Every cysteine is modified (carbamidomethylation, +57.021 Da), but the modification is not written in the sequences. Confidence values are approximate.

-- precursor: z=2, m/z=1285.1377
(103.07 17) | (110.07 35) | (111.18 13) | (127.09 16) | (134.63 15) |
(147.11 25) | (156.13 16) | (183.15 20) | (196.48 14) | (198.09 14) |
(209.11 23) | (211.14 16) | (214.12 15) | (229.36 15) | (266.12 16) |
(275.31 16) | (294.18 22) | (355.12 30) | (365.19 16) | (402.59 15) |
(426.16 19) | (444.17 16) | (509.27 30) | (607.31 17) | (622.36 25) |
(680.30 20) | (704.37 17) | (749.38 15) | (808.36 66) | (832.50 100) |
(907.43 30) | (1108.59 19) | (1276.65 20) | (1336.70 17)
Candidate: (ac)-DNTAVHQVYYDIFEPLLSQFK
Estimated confidence: 85%
Modifications: acetylation on the N-terminus; Molecular formula: C120H173N27O36; Precursor error: +2.8 ppm; Bond coverage: 10 of 20; Species: Homo sapiens; Residues the ladder does not order: D1-A4, V5-H6, Y9-I12, F13-E14, P15-L16, S18-Q19
Fragment assignments:
ion	m/z
y7	832.50
b7	808.36
immonium H	110.07
b8	907.43
b3-H2O	355.12
y4	509.27
y5	622.36
y1	147.11
y2	294.18
PL-CO internal	183.15
b6	680.30
y9	1108.59
b4-H2O	426.16
PL internal	211.14
b4	444.17
VHQ internal	365.19
HQ internal	266.12

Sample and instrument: Sample origin: Homo sapiens. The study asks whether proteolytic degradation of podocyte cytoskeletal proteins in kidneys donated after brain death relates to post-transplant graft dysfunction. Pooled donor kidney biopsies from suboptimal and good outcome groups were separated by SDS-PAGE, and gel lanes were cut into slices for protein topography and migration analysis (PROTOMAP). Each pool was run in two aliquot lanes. Conditions of this sample: run type: fraction series; material: kidney cortex biopsy, pooled; fraction: gel slice 13. Proteolysis was carried out with trypsin. Data acquired on Q Exactive HF.